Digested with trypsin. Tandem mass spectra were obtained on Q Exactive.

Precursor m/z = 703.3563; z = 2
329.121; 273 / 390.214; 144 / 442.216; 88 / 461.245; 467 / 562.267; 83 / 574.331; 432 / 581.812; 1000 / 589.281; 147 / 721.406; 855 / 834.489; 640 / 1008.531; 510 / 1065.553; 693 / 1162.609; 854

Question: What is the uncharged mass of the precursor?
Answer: A neutral mass of 1404.698 Da follows from (m/z − 1.00728) × 2.

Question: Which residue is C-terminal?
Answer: The residue is arginine (R).

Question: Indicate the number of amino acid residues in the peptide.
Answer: The peptide is 12 residues long.

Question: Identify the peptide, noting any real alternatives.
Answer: ENPGC[+71.0371]LFIATNR (strong, 90%)

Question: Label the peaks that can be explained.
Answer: 390.214 y3, 442.216 internal-PGC[+71.0371]L, 461.245 y4, 574.331 y5, 581.812 y10²⁺, 589.281 internal-PGC[+71.0371]LF, 721.406 y6, 834.489 y7, 1008.531 y8, 1065.553 y9, 1162.609 y10

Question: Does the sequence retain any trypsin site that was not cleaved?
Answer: No, none.

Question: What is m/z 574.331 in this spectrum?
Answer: The peak at m/z 574.331 is assigned to y5, which represents the last 5 residues (IATNR), charge 1+.